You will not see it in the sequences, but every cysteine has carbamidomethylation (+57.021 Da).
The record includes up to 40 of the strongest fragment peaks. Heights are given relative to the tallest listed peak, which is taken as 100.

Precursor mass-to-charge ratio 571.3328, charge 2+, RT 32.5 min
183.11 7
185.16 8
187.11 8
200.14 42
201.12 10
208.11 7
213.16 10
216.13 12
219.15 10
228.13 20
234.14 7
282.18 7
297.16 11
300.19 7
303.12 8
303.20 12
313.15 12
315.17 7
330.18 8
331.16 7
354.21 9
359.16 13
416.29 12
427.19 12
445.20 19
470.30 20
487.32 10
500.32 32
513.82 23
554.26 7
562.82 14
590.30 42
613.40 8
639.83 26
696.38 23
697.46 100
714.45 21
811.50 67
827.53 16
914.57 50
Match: DSKNPLALGVK, near certain
Mods: none | Molecular formula: C50H88N14O16 | Calculated mass: 1140.6503 Da | Precursor mass error: +0.7 ppm | Share of listed intensity explained: 45% | Precursor neutral mass: 1140.651 Da | Stretches of unproven order: P5-L6, G9-K11
Labelled peaks: 303.20 y3 | 416.29 y4 | 487.32 y5 | 697.46 y7 | 811.50 y8 | 470.30 y9^2 | 513.82 y10^2 | 331.16 b3 | 445.20 b4 | 313.15 b3-18 | 427.19 b4-18 | 562.82 p-17^2 | 216.13 SK internal | 282.18 PLA internal | 330.18 SKN internal
Probably co-isolated: NLSLTIPAGKK (2+, m/z 571.35): 228.13 b2 | 315.17 b3 | 500.32 y5 | 613.40 y6 | 714.45 y7 | 827.53 y8 | 914.57 y9

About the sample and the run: Material from Thermochaetoides thermophila was analysed. The sample: material: purified mitochondrial complex I. Digestion was done with trypsin. The instrument in this experiment was Orbitrap Fusion Lumos; ions were fragmented by HCD.